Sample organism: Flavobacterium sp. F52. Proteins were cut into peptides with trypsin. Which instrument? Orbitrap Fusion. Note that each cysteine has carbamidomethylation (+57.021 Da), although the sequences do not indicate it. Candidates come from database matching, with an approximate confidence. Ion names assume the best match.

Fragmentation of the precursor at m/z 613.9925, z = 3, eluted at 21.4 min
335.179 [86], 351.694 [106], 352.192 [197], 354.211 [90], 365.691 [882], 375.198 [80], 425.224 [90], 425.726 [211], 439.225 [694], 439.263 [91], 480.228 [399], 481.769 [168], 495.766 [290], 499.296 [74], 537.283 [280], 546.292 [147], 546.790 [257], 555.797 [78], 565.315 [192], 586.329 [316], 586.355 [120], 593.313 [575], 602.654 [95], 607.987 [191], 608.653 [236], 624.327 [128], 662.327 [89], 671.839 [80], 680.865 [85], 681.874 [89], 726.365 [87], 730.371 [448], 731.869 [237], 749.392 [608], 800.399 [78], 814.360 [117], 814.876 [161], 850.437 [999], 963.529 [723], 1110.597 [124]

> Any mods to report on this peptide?
None.

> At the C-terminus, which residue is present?
Arginine (R).

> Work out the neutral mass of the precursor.
The expression (m/z − 1.00728) × 3 evaluates to 1838.956 Da.

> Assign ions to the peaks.
y3-NH3: 354.211
b6²⁺: 365.691
y6²⁺: 375.198
y7²⁺: 425.726
b7²⁺: 439.225
b4: 480.228
b8²⁺: 495.766
y4: 499.296
b9-H2O²⁺: 537.283
b9²⁺: 546.292
y9-H2O²⁺: 546.790
y9²⁺: 555.797
a5: 565.315
y5: 586.329
b5: 593.313
parent-H2O³⁺: 607.987
y10²⁺: 624.327
b11-H2O²⁺: 662.327
y11²⁺: 680.865
b12-H2O²⁺: 726.365
b6: 730.371
y6: 749.392
y7: 850.437
y8: 963.529
y9: 1110.597

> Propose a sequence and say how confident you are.
RGHEIHFITYSQPVR (secure, 99%)

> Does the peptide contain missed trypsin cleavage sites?
missed=1; after R1.